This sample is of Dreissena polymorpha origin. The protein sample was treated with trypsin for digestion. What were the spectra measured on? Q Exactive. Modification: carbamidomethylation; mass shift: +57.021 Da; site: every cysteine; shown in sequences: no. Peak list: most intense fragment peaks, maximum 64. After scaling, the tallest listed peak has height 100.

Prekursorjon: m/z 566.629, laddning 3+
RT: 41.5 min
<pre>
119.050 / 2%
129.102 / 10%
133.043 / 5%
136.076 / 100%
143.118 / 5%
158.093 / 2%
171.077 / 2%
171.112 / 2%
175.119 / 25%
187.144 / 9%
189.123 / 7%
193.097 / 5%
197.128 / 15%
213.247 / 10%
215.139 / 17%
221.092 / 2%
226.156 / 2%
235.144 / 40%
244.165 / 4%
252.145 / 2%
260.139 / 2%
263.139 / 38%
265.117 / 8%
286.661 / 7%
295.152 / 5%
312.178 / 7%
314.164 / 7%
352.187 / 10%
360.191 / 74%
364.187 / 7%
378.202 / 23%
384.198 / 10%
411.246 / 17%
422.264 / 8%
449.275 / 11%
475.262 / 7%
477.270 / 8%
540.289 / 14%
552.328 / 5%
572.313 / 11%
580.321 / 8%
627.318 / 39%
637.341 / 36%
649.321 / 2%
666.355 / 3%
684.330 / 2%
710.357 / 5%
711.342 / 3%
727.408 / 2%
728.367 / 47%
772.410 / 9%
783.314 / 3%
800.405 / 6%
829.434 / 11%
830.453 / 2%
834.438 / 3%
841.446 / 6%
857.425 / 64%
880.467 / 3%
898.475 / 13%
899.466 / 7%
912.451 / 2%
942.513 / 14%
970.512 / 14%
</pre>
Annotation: 136.076 Imm-Y, 143.118 internal GL-28, 158.093 y1-17, 171.112 internal GL, 175.119 y1, 187.144 internal LT-28, 193.097 internal GY-28, 197.128 internal PV, 215.139 internal LT, 221.092 internal GY, 295.152 y2-17, 312.178 y2, 314.164 y5(2+), 384.198 b3, 411.246 y3, 540.289 y4, 552.328 a5, 580.321 b5, 627.318 y5, 637.341 b6, 710.357 y6-18, 711.342 y6-17, 728.367 y6, 772.410 a7, 800.405 b7, 829.434 a8, 841.446 y7, 857.425 b8, 880.467 y8-18, 898.475 y8, 942.513 a9, 970.512 b9
Best match: (+42.01)-ANRPVGYGLTSEVHR (confidence 0.99)
Calculated monoisotopic mass: 1696.8645 Da; Matched intensity: 62%; Cleavages seen: 11 of 14; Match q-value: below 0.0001; Organism: Dreissena polymorpha; Precursor neutral mass: 1696.865 Da